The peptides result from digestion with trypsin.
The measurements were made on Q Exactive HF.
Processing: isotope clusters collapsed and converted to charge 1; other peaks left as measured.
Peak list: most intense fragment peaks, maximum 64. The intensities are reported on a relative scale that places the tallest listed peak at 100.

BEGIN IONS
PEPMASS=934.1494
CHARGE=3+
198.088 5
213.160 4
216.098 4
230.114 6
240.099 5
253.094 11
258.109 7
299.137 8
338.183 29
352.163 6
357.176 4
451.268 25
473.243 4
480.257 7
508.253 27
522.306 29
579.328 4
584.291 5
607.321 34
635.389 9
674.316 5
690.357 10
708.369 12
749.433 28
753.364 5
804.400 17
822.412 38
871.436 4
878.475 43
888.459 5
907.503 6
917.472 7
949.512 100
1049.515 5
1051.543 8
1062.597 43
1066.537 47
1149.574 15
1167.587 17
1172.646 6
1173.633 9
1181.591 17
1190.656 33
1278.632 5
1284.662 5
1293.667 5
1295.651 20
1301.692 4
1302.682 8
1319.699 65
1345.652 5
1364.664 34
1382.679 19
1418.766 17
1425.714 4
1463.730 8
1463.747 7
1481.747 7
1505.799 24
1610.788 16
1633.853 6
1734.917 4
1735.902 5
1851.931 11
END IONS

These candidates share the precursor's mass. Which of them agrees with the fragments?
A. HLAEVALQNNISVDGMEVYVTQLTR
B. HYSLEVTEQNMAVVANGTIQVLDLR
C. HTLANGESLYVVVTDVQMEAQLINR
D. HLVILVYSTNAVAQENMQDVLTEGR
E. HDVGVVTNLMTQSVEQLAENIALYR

E

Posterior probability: 99%
Fragment annotation:
- 198.09: TN-H2O internal
- 216.10: TN internal
- 230.11: TQ internal
- 240.10: EQ-H2O internal
- 253.09: b2
- 258.11: EQ internal
- 338.18: y2
- 352.16: b3
- 357.18: VEQ internal
- 451.27: y3
- 480.26: a5
- 508.25: b5
- 522.31: y4
- 579.33: a6
- 584.29: b11++
- 607.32: b6
- 635.39: y5
- 690.36: b7-H2O
- 708.37: b7
- 749.43: y6
- 804.40: b8-H2O
- 822.41: b8
- 878.48: y7
- 888.46: y24+++
- 949.51: y8
- 1049.52: b10-NH3
- 1062.60: y9
- 1066.54: b10
- 1149.57: b11-H2O
- 1167.59: b11
- 1172.65: y10-H2O
- 1173.63: y10-NH3
- 1190.66: y10
- 1295.65: b12
- 1301.69: y11-H2O
- 1302.68: y11-NH3
- 1319.70: y11
- 1364.66: b13-H2O
- 1382.68: b13
- 1418.77: y12
- 1463.73: b14-H2O
- 1481.75: b14
- 1505.80: y13
- 1610.79: b15
- 1633.85: y14
- 1734.92: y15
- 1851.93: b17